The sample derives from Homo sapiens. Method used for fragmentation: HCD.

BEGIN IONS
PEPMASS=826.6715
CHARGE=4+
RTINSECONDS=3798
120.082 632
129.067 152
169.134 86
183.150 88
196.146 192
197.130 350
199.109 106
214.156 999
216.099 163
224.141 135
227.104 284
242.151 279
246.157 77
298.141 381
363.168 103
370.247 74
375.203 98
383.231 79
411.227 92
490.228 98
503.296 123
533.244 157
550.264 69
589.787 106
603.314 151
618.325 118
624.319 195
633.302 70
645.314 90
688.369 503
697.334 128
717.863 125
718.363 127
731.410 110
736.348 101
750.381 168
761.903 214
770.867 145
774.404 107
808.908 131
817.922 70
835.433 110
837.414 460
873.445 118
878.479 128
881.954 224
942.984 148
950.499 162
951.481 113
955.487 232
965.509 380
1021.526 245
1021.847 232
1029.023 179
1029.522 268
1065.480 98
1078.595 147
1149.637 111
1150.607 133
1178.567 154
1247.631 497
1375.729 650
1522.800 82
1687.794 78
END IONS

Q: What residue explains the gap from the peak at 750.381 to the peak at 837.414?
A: The spacing comes out at 87.033. That corresponds to serine (S), residue mass 87.032.

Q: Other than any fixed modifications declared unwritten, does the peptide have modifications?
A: No, there is none to report.

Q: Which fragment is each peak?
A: y2 at 246.157, y3 at 375.203, y4 at 490.228, y5 at 603.314, y6 at 750.381, y7 at 837.414, y8 at 950.499, y11 at 1247.631, y11(2+) at 624.319, b3 at 370.247, b12(2+) at 717.863, b13(2+) at 774.404, b14(2+) at 817.922, b15(2+) at 881.954, b16(2+) at 955.487, b17(2+) at 1029.023, b15-NH3(2+) at 873.445, int PEA at 298.141, int SQF at 363.168, int PEAI at 411.227, int PISDH at 550.264, int PISDHW at 736.348, imm F at 120.082, b12(2+) M+1 at 718.363, b17(2+) M+1 at 1029.522

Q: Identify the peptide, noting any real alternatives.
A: KQIPISDHWSQNLSQFFPEAISFIDEAR - 0.99